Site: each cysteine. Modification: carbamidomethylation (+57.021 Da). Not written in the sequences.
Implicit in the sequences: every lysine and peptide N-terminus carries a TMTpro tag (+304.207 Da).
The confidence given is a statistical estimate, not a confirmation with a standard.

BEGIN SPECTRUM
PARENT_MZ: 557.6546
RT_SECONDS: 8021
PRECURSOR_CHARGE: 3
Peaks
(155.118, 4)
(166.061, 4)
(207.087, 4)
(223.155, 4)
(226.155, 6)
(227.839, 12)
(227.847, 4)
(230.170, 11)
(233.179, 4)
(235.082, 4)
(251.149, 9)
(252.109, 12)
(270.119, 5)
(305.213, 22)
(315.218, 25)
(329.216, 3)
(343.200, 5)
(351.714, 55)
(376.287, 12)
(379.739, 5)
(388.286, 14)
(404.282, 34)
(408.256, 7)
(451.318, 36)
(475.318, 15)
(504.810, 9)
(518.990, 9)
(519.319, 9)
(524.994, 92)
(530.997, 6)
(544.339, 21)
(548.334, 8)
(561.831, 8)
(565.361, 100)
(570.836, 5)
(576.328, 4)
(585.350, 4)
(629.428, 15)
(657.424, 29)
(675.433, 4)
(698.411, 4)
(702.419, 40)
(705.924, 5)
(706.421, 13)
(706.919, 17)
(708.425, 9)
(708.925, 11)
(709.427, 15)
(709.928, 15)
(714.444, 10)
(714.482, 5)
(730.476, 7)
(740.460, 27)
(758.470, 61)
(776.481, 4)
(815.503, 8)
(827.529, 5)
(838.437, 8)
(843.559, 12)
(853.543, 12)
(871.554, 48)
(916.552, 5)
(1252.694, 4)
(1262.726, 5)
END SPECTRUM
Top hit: VAS(ph)LTLHNK (high, 99%)
Intensity explained: 66% | Bonds covered: 7 of 8 | Source protein: Ankycorbin (RAI14, Q9P0K7) | Organism: Homo sapiens | Order not shown by the fragments: S3-L4
Identified fragments: {"internal LH-CO": 223.155, "internal LH": 251.149, "internal HN": 252.109, "cleaved tag": 305.213, "y3-NH3^2+": 343.200, "y3^2+": 351.714, "a1": 376.287, "b1": 404.282, "y4^2+": 408.256, "y1": 451.318, "b2": 475.318, "b7-H3PO4^2+": 504.810, "precursor-H3PO4^3+": 524.994, "b3-H3PO4": 544.339, "y2-NH3": 548.334, "b8-H3PO4^2+": 561.831, "y2": 565.361, "y8-H3PO4^2+": 585.350, "b4-H3PO4": 657.424, "y3": 702.419, "b5-H3PO4": 758.470, "y4": 815.503, "b5-H2O": 838.437, "b6-H3PO4": 871.554, "y5": 916.552}

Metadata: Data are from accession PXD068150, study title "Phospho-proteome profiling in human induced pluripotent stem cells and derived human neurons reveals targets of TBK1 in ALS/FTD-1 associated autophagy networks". The sample derives from Homo sapiens. Conditions of this sample: method: TMTpro 18-plex, Orbitrap HCD MS2. The digest was prepared with trypsin. The technique used to fragment the peptides was HCD.